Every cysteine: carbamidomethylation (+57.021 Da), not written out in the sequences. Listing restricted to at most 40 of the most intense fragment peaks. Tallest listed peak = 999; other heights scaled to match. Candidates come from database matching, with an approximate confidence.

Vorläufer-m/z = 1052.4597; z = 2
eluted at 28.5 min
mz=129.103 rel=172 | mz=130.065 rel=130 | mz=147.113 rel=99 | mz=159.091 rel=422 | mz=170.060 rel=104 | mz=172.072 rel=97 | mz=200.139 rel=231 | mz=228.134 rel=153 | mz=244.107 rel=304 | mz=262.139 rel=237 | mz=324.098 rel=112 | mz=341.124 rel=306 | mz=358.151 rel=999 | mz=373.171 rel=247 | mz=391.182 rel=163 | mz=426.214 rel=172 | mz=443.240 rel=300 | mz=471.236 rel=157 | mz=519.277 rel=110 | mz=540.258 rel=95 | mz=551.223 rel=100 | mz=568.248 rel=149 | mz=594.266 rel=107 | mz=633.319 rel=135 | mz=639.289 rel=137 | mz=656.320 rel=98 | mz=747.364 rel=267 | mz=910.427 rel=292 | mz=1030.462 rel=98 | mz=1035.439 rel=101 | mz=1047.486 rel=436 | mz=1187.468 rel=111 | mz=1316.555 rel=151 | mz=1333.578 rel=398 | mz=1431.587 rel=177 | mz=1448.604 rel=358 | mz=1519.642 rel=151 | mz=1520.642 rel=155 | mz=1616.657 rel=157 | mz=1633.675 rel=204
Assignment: WGNINAN[+0.9840]GNDHYNNKEDK
Est. probability: 99%
Modifications: deamidation on N7
Molecular formula: C88H126N28O33
Precursor mass error: +0.3 ppm
Intensity explained: 88%
Source protein: Prostatic spermine-binding protein (Sbp, P15501)
Residues: 149-166
Organism: Mus musculus
Annotation: {"y1-H2O": 129.10, "y1": 147.11, "Imm-W": 159.09, "internal GN": 172.07, "internal NI-CO": 200.14, "internal NI": 228.13, "b2": 244.11, "y2": 262.14, "b3-NH3": 341.12, "b3": 358.15, "y3-H2O": 373.17, "y3": 391.18, "a4": 443.24, "b4": 471.24, "y4": 519.28, "b5-NH3": 568.25, "y5": 633.32, "b6-NH3": 639.29, "b6": 656.32, "y6": 747.36, "y7": 910.43, "y8-NH3": 1030.46, "y8": 1047.49, "y11-NH3": 1316.56, "y11": 1333.58, "y12-NH3": 1431.59, "y12": 1448.60, "y13": 1519.64, "y13 iso1": 1520.64, "y14-NH3": 1616.66, "y14": 1633.68}

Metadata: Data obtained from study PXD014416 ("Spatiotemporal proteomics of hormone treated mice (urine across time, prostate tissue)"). Sample organism: Mus musculus. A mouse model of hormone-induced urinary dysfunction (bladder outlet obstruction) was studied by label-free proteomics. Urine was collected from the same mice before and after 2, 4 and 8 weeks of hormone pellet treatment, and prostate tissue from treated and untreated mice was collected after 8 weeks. Sample details: material: prostate; treatment: untreated; time: 8 weeks. Digestion protease: trypsin. Mass spectrometer: Q Exactive. Fragmentation method: HCD.